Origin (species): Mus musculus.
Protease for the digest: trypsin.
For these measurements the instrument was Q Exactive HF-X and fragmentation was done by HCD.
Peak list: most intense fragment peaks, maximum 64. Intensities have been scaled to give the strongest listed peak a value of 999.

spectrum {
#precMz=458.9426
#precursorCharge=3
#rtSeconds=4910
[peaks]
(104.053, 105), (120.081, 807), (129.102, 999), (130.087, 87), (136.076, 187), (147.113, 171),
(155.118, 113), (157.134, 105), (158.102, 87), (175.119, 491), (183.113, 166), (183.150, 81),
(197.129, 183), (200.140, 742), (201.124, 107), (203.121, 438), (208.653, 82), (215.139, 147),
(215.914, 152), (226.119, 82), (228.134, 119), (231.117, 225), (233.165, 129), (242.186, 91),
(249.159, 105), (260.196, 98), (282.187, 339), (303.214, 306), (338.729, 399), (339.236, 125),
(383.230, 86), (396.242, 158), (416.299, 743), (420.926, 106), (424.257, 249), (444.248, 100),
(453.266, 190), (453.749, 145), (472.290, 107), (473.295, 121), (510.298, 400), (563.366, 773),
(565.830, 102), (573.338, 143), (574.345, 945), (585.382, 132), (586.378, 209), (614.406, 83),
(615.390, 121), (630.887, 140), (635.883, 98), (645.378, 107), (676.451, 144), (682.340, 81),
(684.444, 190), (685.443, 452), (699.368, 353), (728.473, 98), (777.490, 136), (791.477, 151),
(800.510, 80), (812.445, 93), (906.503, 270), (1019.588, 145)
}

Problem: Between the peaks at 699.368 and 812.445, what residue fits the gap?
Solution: The spacing of 113.077 matches leucine or isoleucine (L/I), whose residue mass is 113.084.

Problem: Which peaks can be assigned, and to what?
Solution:
  175.119 y1 +R
  303.214 y2 +K
  416.299 y3 +L
  208.653 y3++
  563.366 y4 +F
  282.187 y4++
  676.451 y5 +L
  338.729 y5++
  791.477 y6 +D
  396.242 y6++
  906.503 y7 +D
  1019.588 y8 +L
  510.298 y8++
  574.345 y9++ +K
  383.230 y9+++
  630.887 y10++ +L
  420.926 y10+++
  228.134 b2 +NL
  699.368 b6
  812.445 b7 +L
  565.830 y9-NH3++
  682.340 b6-NH3
  200.140 a2
  453.266 prec-NH3+++
  242.186 internal LK
  120.081 imm(F)

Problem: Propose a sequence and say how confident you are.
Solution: NLKLDDLFLKR
Confidence: almost certain